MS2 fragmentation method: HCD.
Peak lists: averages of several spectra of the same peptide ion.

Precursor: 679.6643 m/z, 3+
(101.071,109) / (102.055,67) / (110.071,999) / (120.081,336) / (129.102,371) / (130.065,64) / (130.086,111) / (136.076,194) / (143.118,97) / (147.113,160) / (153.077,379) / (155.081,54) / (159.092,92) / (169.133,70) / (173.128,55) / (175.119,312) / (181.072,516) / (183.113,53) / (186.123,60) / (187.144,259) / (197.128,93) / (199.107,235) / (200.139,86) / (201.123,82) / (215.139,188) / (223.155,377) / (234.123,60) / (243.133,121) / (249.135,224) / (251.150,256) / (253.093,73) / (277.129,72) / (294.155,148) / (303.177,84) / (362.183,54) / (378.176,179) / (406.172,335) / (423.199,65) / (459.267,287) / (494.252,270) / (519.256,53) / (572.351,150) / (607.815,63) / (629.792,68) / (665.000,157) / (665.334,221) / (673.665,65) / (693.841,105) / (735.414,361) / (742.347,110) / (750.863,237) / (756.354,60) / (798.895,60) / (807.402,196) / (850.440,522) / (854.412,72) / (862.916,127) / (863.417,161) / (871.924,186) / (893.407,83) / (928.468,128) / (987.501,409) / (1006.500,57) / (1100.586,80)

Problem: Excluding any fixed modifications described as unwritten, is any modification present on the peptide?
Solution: Modified: yes (carboxylation on E3).

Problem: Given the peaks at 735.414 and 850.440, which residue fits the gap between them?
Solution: gap=115.026; residue=aspartate (D); residue mass=115.027

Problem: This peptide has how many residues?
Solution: Number of residues: 17.

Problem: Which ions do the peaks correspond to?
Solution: 175.12 -> y1; 303.18 -> y2; 459.27 -> y4; 572.35 -> y5; 735.41 -> y6; 850.44 -> y7; 987.50 -> y8; 494.25 -> y8 2+; 1100.59 -> y9; 607.82 -> y10 2+; 665.33 -> y11 2+; 693.84 -> y12 2+; 750.86 -> y13 2+; 807.40 -> y14 2+; 251.15 -> b2; 742.35 -> y13-NH3 2+; 798.90 -> y14-NH3 2+; 406.17 -> b3-H2O; 519.26 -> b4-H2O; 223.16 -> a2; 673.67 -> precursor-H2O 3+; 253.09 -> int(HD); 101.07 -> immonium Q; 110.07 -> immonium H; 136.08 -> immonium Y

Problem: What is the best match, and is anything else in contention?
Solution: HIE[Carboxy]INGDNLHDYLGVQR
Assignment confidence: secure, 99%
Lower-ranked matches: none

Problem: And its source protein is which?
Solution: Lon protease (lon, P0A9M0), residues 567 to 583.

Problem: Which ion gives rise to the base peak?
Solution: The ion observed at m/z 110.071 is immonium H. It represents the immonium ion of histidine.

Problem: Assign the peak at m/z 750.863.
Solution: Ion: y13 2+. m/z: 750.863. Corresponds to the last 13 residues (NGDNLHDYLGVQR), charge 2+.

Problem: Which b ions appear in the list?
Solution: b2.